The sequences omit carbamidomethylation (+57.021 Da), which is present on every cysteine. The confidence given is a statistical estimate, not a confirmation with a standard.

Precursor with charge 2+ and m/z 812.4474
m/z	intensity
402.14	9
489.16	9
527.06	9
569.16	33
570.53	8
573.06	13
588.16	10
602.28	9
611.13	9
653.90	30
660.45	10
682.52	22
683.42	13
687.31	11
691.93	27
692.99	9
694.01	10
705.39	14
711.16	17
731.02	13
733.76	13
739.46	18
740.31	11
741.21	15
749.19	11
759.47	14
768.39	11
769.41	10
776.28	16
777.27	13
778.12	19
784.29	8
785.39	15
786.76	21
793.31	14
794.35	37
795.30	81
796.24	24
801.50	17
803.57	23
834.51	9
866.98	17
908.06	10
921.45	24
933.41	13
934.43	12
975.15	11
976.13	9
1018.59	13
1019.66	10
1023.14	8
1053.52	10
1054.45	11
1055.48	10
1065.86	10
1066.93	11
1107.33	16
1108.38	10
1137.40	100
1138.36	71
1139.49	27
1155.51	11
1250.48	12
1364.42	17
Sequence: IKEVSHEWQLINK
Estimated confidence: 0.90
Alternative assignments: none in contention
Chemical formula: C74H118N20O21 | Share of listed intensity explained: 25% | Cleavages seen: 4 of 12
Fragment ions: [(569.16, "b9^2 or y9-H2O^2"), (691.93, "y11^2"), (801.50, "y6"), (803.57, "p-H2O^2"), (1137.40, "b9"), (1138.36, "b9+i"), (1250.48, "b10")]

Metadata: The peptides result from digestion with trypsin. Fragmentation | CID. The fragment scans are low resolution (about ±0.5 m/z).